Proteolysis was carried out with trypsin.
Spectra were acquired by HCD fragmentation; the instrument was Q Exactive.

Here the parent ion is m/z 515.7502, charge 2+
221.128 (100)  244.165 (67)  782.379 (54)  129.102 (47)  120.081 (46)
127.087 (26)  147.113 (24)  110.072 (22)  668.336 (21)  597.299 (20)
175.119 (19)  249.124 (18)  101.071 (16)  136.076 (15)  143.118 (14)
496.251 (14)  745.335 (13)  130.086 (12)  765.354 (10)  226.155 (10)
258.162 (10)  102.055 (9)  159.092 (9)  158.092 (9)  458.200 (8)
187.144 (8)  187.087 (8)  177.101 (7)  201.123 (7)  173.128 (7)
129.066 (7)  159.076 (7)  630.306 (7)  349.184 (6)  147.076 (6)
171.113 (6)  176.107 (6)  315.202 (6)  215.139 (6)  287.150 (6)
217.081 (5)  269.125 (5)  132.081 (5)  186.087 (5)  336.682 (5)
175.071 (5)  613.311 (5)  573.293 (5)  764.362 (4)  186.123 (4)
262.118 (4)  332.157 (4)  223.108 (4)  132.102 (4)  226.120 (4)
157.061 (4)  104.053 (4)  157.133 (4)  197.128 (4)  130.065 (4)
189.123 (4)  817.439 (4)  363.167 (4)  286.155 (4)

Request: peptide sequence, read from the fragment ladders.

Precursor record: m/z 515.7502 | charge 2+ | neutral mass 1029.486 Da.

y ions in order from the C-terminus, measured from water plus a proton (19.018):
y1 175.119: +156.101 = R
y3 349.184: +174.065 = possibly A + C, or S + S (order not shown)
y4 496.251: +147.067 = F
y5 597.299: +101.048 = T
y6 668.336: +71.037 = A
y7 782.379: +114.043 = N
From: last y ion; to: whole peptide (MH+); difference: 248.11 = possibly F + T (order not shown)

In the b series, reading runs from the N-terminus and begins at a proton (1.007):
b2 249.124: +248.117 = possibly F + T (order not shown)
b3 363.167: +114.043 = N

The steps fix (248.117 Da)NATF(174.065 Da)R, where a mass stands for residues that they leave open.

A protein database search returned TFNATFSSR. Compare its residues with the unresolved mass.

The gap of 248.117 is TF, calculated 248.116.
The gap of 174.065 is SS, calculated 174.064.
The peptide's calculated mass is 1029.488 Da.

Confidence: confident, 99%
Fragment assignments:
* 175.12 = y1
* 349.18 = y3
* 496.25 = y4
* 597.30 = y5
* 668.34 = y6
* 782.38 = y7
* 249.12 = b2
* 363.17 = b3
* 158.09 = y1-17
* 332.16 = y3-17
* 764.36 = y7-18
* 765.35 = y7-17
* 221.13 = a2
* 147.08 = internal SS-28
* 157.06 = internal SS-18
* 175.07 = internal SS
* 186.09 = internal NA
* 262.12 = internal FN
* 120.08 = immonium F